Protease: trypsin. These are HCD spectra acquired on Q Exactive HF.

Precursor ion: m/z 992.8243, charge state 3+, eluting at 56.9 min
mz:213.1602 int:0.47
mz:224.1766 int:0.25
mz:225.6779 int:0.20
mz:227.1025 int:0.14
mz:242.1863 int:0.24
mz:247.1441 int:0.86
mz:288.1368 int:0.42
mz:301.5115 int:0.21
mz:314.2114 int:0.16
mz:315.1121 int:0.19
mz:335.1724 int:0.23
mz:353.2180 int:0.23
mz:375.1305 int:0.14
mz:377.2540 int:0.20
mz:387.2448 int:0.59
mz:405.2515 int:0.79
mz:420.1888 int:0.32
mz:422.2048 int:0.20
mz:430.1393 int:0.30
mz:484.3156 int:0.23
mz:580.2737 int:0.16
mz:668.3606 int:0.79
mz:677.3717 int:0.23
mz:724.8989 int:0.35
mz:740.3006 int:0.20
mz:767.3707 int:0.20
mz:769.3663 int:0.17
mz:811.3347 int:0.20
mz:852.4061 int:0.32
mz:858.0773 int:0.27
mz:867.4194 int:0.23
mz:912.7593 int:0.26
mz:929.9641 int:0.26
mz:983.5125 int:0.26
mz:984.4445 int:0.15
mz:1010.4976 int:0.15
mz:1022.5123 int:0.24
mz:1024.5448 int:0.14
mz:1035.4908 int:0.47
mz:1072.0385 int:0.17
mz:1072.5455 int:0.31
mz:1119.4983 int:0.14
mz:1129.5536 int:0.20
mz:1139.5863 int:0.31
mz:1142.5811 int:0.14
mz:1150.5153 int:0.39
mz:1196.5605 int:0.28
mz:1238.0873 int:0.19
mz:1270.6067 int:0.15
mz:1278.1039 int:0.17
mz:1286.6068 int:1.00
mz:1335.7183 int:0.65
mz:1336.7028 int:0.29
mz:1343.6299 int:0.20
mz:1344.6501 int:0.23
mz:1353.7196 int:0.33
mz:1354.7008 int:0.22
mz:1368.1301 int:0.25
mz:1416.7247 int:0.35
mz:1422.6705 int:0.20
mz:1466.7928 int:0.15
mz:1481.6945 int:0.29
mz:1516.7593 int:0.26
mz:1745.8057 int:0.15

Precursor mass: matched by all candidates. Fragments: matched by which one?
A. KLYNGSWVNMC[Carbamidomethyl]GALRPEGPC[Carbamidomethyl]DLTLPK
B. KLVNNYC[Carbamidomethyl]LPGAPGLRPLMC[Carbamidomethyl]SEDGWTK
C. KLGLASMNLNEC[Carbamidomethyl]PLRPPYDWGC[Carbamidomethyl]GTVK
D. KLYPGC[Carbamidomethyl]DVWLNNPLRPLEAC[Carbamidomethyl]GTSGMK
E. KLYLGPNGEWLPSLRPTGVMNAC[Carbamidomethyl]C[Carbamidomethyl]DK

D - KLYPGC[Carbamidomethyl]DVWLNNPLRPLEAC[Carbamidomethyl]GTSGMK. The matched b and y ions number 6 for A, 2 for B, 2 for C, 15 for D and 4 for E.

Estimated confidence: 99%
Peaks accounted for:
  224.1766 b2-H2O
  242.1863 b2
  315.1121 internal-PGC[Carbamidomethyl]
  335.1724 y3
  375.1305 internal-C[Carbamidomethyl]DV
  377.2540 a3
  387.2448 b3-H2O
  405.2515 b3
  422.2048 y4
  430.1393 internal-PGC[Carbamidomethyl]D
  580.2737 y6
  740.3006 y7
  811.3347 y8
  858.0773 y23(3+)
  1022.5123 y18(2+)
  1072.0385 y19(2+)
  1072.5455 y19(2+) iso1
  1129.5536 y20(2+)
  1150.5153 y11
  1238.0873 y22(2+)
  1278.1039 y23-NH3(2+)
  1286.6068 y23(2+)
  1368.1301 y24(2+)
  1516.7593 y14